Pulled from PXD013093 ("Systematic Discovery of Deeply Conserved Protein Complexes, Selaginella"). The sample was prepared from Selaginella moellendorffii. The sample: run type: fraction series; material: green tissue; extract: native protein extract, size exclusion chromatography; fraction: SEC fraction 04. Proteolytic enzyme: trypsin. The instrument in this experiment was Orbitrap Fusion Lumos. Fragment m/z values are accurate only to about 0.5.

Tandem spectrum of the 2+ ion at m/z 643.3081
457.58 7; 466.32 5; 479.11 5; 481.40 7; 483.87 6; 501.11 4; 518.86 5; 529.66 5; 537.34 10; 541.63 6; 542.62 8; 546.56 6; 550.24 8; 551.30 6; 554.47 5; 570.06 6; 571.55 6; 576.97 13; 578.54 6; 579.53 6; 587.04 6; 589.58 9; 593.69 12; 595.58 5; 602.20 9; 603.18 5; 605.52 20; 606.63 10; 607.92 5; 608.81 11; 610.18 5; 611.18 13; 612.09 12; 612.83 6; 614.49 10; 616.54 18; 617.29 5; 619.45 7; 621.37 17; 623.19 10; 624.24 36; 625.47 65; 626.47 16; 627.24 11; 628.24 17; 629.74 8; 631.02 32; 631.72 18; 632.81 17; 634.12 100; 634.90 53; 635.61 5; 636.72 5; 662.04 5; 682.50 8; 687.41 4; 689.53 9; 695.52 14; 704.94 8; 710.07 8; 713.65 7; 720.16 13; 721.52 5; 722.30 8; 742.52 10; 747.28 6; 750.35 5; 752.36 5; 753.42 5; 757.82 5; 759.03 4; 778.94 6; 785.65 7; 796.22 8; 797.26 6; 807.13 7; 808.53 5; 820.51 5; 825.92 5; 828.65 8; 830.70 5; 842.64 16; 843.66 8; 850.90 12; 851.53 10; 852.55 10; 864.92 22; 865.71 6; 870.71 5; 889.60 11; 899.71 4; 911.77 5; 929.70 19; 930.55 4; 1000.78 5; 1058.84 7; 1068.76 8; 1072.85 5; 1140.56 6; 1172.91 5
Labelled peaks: 466.32 [y4]; 537.34 [y5]; 624.24 [y6]; 695.52 [y7]; 842.64 [y8]; 929.70 [y9]; 1000.78 [y10]; 820.51 [b9]; 1068.76 [b11]; 634.12 [prec-H2O++]; 843.66 [y8 isotope]; 930.55 [y9 isotope]
Peptide candidates:
- LGDASM[+15.9949]ASAFTAK (prob. 0.99)
Modified residues: oxidation on M6 | Molecular formula: C54H88N14O20S | Backbone bonds with an ion: 8 of 12 | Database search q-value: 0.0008 | Neutral mass: 1284.602 Da